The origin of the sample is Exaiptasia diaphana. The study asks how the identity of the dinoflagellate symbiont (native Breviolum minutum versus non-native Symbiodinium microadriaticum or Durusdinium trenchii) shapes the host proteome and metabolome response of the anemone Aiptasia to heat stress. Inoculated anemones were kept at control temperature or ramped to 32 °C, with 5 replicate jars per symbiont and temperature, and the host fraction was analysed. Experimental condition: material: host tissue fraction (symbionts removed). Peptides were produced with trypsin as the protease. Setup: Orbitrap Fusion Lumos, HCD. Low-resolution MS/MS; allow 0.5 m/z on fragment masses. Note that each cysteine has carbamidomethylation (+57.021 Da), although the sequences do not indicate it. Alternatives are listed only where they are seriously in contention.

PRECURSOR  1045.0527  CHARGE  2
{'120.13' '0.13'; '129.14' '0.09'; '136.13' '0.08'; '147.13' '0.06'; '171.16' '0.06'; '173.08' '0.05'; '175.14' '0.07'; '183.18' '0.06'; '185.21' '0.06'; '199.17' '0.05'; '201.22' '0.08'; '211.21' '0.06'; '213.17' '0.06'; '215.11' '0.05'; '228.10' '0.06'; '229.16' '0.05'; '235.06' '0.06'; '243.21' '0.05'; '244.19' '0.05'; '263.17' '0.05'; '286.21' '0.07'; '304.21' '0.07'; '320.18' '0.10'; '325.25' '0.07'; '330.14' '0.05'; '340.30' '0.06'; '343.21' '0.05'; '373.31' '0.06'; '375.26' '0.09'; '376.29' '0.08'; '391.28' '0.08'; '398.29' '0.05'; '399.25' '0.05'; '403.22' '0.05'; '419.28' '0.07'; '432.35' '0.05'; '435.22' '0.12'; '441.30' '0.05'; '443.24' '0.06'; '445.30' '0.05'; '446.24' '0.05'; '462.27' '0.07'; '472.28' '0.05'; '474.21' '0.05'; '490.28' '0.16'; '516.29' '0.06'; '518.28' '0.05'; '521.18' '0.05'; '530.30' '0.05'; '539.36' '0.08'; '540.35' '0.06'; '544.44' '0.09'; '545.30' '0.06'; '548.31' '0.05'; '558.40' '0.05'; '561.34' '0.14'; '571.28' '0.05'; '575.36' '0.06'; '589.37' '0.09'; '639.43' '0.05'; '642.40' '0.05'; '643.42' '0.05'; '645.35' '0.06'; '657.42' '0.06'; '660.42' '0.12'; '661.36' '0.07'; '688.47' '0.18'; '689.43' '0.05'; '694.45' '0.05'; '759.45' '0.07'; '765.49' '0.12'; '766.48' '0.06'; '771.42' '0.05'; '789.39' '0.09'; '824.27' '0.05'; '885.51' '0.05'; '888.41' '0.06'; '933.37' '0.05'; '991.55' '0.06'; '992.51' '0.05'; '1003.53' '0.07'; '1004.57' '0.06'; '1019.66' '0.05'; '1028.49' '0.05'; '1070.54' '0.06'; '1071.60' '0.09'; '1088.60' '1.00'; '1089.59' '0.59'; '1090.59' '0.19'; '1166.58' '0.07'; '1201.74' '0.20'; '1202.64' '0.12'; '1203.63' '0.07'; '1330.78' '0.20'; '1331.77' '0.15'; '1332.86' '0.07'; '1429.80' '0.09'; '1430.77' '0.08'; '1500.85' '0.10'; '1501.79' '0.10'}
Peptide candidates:
- VADFGVAVELPPEGYIISGR [confident, 99%]
Mods: none; Theoretical neutral mass: 2088.0892 Da; Precursor mass error: +0.8 ppm; Cleavages seen: 12 of 19; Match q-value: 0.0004; Precursor neutral mass: 2088.091 Da; Stretches of unproven order: V1-A2, F4-G5, P12-E13, G14-I16, I17-G19
Matched peaks: 120.13 (F immonium) | 136.13 (Y immonium) | 171.16 (b2) | 175.14 (y1) | 286.21 (b3) | 432.35 (y4) | 462.27 (a5) | 472.28 (b5-H2O) | 490.28 (b5) | 561.34 (a6) | 571.28 (b6-H2O) | 589.37 (b6) | 642.40 (b7-H2O) | 660.42 (b7) | 759.45 (b8) | 765.49 (y7) | 766.48 (y7 isotope) | 888.41 (b9) | 991.55 (y9) | 1071.60 (y10-NH3) | 1088.60 (y10) | 1089.59 (y10 isotope) | 1201.74 (y11) | 1202.64 (y11 isotope) | 1330.78 (y12) | 1331.77 (y12 isotope) | 1429.80 (y13) | 1430.77 (y13 isotope) | 1500.85 (y14) | 1501.79 (y14 isotope)